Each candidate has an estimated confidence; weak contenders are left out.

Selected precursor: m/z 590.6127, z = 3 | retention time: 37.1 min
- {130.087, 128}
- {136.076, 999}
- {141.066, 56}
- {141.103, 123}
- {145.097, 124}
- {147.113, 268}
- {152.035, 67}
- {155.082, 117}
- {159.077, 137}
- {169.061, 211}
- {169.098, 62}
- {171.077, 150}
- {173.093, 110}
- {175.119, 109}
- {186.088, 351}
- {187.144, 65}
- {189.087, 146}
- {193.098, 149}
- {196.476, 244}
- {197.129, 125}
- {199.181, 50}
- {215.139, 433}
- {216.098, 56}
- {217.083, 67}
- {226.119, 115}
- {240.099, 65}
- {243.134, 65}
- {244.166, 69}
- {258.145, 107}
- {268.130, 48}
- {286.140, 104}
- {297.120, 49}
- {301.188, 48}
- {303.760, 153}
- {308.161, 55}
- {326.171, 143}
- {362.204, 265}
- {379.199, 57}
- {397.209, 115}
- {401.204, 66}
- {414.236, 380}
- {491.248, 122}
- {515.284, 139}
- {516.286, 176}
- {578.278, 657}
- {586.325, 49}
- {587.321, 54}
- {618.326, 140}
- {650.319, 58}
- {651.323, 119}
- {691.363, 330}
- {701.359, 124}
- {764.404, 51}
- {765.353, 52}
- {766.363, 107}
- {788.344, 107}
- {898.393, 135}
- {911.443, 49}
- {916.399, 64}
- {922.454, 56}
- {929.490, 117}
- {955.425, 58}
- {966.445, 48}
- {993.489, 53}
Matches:
1) TGIEQGSDAGYLSESQK - 99%
Chemical formula: C73H116N20O31
Bond coverage: 10 of 16
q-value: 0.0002
Order taken from the database: T1-G2, I3-E4, Q5-D8, S15-Q16
Ions assigned:
130.087: y1-NH3
136.076: imm(Y)
141.066: b2-H2O
147.113: y1
159.077: b2
173.093: y3-NH3²⁺
186.088: internal QG
189.087: internal SE-CO
215.139: internal IE-CO
216.098: internal SQ
217.083: internal SE
243.134: internal IE
244.166: a3
258.145: y2-NH3
362.204: y3
401.204: b4
491.248: y4
578.278: y5
691.363: y6
788.344: b8
898.393: b10-H2O
911.443: y8
916.399: b10

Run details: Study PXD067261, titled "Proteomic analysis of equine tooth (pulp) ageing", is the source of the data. Taxonomy: Equus caballus. Recorded for this sample: material: dental pulp of cheek tooth; extract: guanidine hydrochloride extract. Digestion: trypsin. The spectra were recorded on Q Exactive HF.